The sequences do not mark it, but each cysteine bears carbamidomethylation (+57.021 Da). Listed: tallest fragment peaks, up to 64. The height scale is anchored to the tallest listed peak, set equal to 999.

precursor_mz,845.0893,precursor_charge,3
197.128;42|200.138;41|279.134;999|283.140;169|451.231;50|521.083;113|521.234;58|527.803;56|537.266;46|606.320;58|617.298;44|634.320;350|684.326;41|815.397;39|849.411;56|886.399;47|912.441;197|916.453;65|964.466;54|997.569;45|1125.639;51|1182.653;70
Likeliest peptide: AASELETTTPVAPAPGQPPPDNLPY, probability 60% or something unlisted, probability 40%
Precursor neutral mass: 2532.246 Da
Peak labels: y2 at 279.134, internal PPPDNL at 634.320, y8 at 912.441, internal PGQ at 283.140, internal PPPDN at 521.234, internal PAPGQ at 451.231, b9-H2O at 886.399, internal PPDNL at 537.266, internal PV at 197.128, b7-H2O at 684.326, y7 at 815.397

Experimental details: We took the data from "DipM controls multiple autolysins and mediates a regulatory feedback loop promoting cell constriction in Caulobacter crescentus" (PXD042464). The sample was sourced from Caulobacter vibrioides. Protein digestion was performed with trypsin. The spectra come from Q Exactive Plus, and fragmentation was by HCD.